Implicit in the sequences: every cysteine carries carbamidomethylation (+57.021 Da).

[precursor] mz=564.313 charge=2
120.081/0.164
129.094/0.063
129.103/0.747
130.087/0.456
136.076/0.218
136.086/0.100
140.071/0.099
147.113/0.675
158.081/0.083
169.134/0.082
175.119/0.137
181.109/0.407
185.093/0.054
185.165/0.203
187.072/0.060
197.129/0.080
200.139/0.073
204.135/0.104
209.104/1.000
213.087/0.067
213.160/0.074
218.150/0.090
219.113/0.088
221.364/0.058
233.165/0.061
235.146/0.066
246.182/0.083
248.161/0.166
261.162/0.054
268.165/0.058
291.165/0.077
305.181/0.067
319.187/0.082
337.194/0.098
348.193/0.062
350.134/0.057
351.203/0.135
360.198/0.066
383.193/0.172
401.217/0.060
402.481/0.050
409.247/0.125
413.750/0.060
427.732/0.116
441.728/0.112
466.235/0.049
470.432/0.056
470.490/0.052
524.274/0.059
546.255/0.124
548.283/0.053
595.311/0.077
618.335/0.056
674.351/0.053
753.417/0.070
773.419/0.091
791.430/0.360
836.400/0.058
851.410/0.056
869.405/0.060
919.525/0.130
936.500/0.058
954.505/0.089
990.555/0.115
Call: HAKPVADYVK [0.99]
Modified residues: none
Molecular formula: C52H82N14O14
Matched intensity: 65%
Backbone bonds with an ion: 8 of 9
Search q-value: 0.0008
Fragment ions:
- b2, 209.104
- y1-H2O, 129.103
- y1, 147.113
- y1-NH3, 130.087
- a2, 181.109
- y7, 791.430
- imm(Y), 136.076
- int. PVAD, 383.193
- y8, 919.525
- y3, 409.247
- int. PVADY, 546.255
- y9, 990.555
- b8²⁺, 441.728
- b3, 337.194
- y7-H2O, 773.419
- y2, 246.182
- b3-H2O, 319.187
- int. PV-CO, 169.134
- int. PV, 197.129
- y5, 595.311
- int. AK, 200.139
- b7²⁺, 360.198
- int. AD, 187.072
- y4, 524.274
- int. PVA, 268.165
- int. ADY, 350.134

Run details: The protease here was trypsin. Fragmentation was carried out by HCD, with Q Exactive as the instrument.